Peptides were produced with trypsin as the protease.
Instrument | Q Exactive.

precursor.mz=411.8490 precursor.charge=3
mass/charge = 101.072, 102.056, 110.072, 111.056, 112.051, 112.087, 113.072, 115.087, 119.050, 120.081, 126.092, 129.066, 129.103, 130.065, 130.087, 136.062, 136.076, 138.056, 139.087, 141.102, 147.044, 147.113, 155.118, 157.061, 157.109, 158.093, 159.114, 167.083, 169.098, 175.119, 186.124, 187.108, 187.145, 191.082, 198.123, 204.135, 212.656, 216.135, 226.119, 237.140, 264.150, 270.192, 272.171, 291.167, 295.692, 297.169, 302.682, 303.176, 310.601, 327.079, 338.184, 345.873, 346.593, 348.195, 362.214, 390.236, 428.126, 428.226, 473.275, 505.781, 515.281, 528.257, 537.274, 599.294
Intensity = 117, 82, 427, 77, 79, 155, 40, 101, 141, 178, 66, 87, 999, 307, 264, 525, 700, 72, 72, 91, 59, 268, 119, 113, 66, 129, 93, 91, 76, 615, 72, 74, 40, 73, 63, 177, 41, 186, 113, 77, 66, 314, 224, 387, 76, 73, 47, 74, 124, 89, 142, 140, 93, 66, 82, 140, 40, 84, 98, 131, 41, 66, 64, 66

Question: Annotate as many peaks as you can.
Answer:
147.113  y1 +K
204.135  y2 +G
291.167  y3 +S
390.236  y4 +V
537.274  y5 +M(ox)
216.135  b2 +SK
129.103  y1-H2O
130.087  y1-NH3
186.124  y2-H2O
187.108  y2-NH3
473.275  y5-CH4SO
198.123  b2-H2O
528.257  b5-H3PO4
599.294  b6-H3PO4

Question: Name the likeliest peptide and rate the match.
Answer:
- SKS(ph)WGAM(ox)VSGK [0.85]
- S(ph)KSWGAM(ox)VSGK [0.15]
Localization is not certain.

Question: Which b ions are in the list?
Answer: b2.

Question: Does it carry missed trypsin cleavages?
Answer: Cleavage did not occur after K2; the total is 1.

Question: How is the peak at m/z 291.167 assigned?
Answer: The peak at m/z 291.167 belongs to y3, i.e. the last 3 residues (SGK), charge 1+.